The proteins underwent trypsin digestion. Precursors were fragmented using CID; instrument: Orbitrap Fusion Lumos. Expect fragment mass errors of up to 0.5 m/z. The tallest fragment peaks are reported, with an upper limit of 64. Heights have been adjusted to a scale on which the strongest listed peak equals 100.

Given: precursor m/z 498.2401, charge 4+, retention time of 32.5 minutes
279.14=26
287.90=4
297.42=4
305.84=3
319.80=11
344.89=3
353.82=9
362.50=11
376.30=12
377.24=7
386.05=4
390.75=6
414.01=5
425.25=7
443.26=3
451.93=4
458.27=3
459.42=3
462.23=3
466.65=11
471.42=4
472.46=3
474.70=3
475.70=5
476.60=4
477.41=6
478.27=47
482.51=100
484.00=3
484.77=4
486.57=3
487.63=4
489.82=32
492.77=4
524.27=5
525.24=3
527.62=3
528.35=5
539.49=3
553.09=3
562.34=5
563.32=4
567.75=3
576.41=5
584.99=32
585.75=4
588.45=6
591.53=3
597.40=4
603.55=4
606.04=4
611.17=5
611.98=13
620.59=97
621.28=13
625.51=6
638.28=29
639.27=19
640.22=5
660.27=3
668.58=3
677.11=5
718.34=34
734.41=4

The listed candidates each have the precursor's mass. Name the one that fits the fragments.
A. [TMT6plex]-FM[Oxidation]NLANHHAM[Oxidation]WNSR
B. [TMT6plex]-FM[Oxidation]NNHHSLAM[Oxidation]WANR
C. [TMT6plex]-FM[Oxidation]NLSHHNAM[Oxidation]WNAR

Option A: [TMT6plex]-FM[Oxidation]NLANHHAM[Oxidation]WNSR. The matched b and y ions number 16 for A, 10 for B and 11 for C.

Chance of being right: 99%
Fragment annotation: 319.80 [b3 2+], 376.30 [y3], 489.82 [y12 3+], 524.27 [b2], 562.34 [y4], 584.99 [y9 2+], 620.59 [y10 2+], 621.28 [b3-NH3], 638.28 [b3]